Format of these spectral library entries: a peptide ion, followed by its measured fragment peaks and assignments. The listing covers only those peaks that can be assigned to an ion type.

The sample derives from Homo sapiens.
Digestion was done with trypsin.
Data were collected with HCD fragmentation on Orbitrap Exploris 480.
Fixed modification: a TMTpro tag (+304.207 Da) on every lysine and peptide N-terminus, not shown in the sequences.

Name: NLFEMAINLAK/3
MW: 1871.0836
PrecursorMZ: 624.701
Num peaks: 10
120.081 896 Imm-F
305.215 230 whole tag
419.257 223 b1
451.320 571 y1
522.358 362 y2
532.342 423 b2
679.411 233 b3
808.453 999 b4
939.496 294 b5
1010.526 260 b6
Estimated confidence: 99%

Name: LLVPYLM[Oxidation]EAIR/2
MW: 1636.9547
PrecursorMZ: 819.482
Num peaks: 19
112.087 147 Imm-R-NH3
136.076 440 Imm-Y
157.109 87 y1-H2O
158.093 107 y1-NH3
175.119 999 y1
288.204 123 y2
305.215 443 whole tag
359.241 327 y3
374.208 184 int PYL
390.304 359 a1
418.298 773 b1
488.283 127 y4
531.382 689 b2
602.455 86 a3
630.450 774 b3
787.485 371 precursor-CH4SO²⁺
890.568 129 b5
944.520 676 y8-CH4SO
1156.672 202 y10-CH4SO
Estimated confidence: 99%

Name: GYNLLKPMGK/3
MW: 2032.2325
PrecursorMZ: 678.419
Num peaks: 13
136.076 272 Imm-Y
305.215 999 whole tag
362.236 156 b1
451.320 730 y1
508.341 210 y2
525.299 136 b2
639.342 317 b3
639.383 106 y3
649.411 97 b6²⁺
724.433 118 a4
736.435 890 y4
752.426 391 b4
865.512 294 b5
Estimated confidence: 99%

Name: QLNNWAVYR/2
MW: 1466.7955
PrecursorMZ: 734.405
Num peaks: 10
112.087 181 Imm-R-NH3
136.076 415 Imm-Y
158.093 213 y1-NH3
159.092 331 Imm-W
175.119 999 y1
305.215 729 whole tag
321.156 125 y2-NH3
433.273 199 b1
546.353 90 b2
774.441 117 b4
Estimated confidence: 99%

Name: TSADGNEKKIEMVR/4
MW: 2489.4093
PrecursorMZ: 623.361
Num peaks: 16
112.087 100 Imm-R-NH3
158.092 126 y1-NH3
175.119 999 y1
274.188 82 y2
305.215 308 whole tag
405.228 274 y3
406.262 150 b1
493.294 140 b2
534.270 197 y4
564.332 76 b3
604.693 109 y10³⁺
615.359 74 b9³⁺
647.355 157 y5
679.358 376 b4
736.377 70 b5
1043.084 85 y13²⁺
Estimated confidence: 99%